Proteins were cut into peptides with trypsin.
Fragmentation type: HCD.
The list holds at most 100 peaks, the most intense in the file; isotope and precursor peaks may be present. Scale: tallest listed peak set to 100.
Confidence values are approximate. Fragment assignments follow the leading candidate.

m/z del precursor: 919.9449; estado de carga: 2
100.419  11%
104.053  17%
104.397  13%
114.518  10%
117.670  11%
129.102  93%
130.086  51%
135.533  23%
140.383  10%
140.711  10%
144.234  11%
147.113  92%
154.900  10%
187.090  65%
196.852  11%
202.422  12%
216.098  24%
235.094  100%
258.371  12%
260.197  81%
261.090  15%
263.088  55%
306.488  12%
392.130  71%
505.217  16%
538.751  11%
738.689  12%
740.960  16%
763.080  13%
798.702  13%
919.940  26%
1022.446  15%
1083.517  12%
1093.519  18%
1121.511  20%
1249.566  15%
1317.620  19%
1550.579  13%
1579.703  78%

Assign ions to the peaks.
Imm-M = 104.053, y1-H2O+ = 129.102, y1-NH3+ = 130.086, y1+ = 147.113, TN internal = 216.098, a2+ = 235.094, y2+ = 260.197, ME internal = 261.090, b2+ = 263.088, b3+ = 392.130, b4+ = 505.217, p++ = 919.940, b8+ = 1022.446, a9+ = 1093.519, b9+ = 1121.511, b10+ = 1249.566, b13+ = 1579.703

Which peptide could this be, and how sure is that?
MMEIMTREVQTNDLK 99%

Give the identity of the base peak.
m/z 235.094: a2+, the first 2 residues (MM), charge 1+, minus CO.